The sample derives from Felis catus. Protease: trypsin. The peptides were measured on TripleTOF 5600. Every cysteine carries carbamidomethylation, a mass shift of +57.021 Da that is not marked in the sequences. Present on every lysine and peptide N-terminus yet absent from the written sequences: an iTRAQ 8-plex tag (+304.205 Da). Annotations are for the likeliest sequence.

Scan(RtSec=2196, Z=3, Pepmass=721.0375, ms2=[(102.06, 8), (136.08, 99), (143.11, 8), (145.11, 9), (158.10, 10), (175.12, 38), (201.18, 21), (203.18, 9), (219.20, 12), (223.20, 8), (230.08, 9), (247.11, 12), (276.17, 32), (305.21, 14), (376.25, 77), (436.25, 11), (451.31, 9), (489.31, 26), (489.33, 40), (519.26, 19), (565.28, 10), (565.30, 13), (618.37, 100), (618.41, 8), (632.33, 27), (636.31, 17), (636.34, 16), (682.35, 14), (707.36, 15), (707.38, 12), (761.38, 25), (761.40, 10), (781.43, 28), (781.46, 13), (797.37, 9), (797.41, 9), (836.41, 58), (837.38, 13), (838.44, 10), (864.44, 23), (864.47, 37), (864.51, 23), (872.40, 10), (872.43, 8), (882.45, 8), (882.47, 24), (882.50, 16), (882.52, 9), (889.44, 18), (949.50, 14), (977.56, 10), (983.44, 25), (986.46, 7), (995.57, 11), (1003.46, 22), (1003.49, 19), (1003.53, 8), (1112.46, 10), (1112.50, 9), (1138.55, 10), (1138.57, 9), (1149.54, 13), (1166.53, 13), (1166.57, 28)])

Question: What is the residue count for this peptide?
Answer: Number of residues: 15.

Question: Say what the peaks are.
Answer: Imm-Y at 136.08, y1-NH3 at 158.10, y1 at 175.12, y2 at 276.17, intact tag at 305.21, b1 at 376.25, b2 at 489.33, y4 at 519.26, b3 at 618.37, y5 at 632.33, y6 at 761.38, b4 at 781.43, b5-H2O at 864.47, y7-NH3 at 872.40, b5 at 882.50, y7 at 889.44, b6-H2O at 977.56, y8-NH3 at 986.46, b6 at 995.57, y8 at 1003.49, y9-NH3 at 1149.54, y9 at 1166.53

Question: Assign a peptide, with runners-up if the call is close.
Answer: {"ALEYTIYNQELNETR": "99%"}